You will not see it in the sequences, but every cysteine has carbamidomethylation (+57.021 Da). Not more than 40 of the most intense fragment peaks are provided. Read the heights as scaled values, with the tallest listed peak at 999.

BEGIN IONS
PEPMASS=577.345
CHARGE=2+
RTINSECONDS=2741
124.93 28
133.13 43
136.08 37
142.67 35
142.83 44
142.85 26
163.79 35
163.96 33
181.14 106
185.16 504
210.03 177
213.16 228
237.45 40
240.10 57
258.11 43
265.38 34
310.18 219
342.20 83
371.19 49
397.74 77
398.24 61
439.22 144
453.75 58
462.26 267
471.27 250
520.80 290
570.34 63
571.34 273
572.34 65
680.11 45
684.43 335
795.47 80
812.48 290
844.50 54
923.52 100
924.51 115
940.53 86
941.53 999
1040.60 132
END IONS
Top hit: LVEQLK[Label:2H(4)]EER[Label:13C(6)] 99%
Chemical formula: C43[13C]6H82[2H]4N14O17
Bond coverage: 8 of 8
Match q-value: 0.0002
From protein: Luc7-like protein 3 (LUC7L3, O95232)
Annotation: 181.14: y1, 185.16: a2, 213.16: b2, 240.10: int EQ-H2O, 258.11: int EQ, 310.18: y2, 342.20: b3, 371.19: int EQL, 397.74: y6-H2O++, 398.24: y6-NH3++, 439.22: y3, 462.26: y7-H2O++, 471.27: y7++, 520.80: y8++, 571.34: y4, 684.43: y5, 795.47: y6-NH3, 812.48: y6, 844.50: b7, 923.52: y7-H2O, 924.51: y7-NH3, 941.53: y7, 1040.60: y8

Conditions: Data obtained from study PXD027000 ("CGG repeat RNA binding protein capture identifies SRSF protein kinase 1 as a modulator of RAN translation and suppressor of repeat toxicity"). The sample comes from Homo sapiens. Triplex SILAC HEK293T, PP7-tagged RNA baits captured with PCP-3xFLAG on M2 FLAG beads; on-bead DTT reduction and trypsin digestion; 50 cm PepMap C18 nano-LC, 180 min gradient; Orbitrap Fusion. Conditions of this sample: strain: HEK293T; material: cells; extract: FLAG pull-down of PP7-tagged RNA. Proteolytic enzyme: trypsin. The instrument was Orbitrap Fusion, and the fragmentation method was HCD.